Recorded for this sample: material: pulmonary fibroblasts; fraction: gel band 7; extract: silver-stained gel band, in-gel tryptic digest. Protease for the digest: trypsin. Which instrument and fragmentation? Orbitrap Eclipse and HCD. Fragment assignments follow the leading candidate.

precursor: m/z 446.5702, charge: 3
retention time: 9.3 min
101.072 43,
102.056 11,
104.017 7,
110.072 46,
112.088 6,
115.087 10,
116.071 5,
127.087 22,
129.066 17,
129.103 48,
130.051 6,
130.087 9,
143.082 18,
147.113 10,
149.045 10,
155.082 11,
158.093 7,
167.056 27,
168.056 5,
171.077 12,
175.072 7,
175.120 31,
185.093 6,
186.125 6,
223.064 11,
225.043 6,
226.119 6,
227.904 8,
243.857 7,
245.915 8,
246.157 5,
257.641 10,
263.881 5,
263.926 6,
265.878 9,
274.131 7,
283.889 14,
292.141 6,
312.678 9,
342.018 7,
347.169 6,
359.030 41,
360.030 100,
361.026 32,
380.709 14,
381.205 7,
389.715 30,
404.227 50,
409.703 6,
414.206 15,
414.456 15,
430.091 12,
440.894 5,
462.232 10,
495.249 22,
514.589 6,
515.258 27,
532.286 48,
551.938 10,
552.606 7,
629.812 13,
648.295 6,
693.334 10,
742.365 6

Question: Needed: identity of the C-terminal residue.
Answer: Arginine, written R.

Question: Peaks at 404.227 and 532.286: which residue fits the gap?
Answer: The difference is 128.059, which corresponds to glutamine (Q), residue mass 128.059.

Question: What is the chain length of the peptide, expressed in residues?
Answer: Residues: 13.

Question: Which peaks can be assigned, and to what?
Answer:
175.120: y1+
246.157: y2+
404.227: y4+
532.286: y5+
155.082: b2+
292.141: b3+
693.334: b7+
347.169: b7++
158.093: y1-NH3+
515.258: y5-NH3+
257.641: y5-H2O++
274.131: b3-H2O+
127.087: a2+
440.894: p-NH3+++
101.072: imm Q
110.072: imm H
112.088: imm R-NH3

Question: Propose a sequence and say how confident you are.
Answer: GPHKADSIQGTAR - secure, 99%

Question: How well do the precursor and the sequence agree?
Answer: The expected m/z is 446.5689, making the error +3.0 ppm.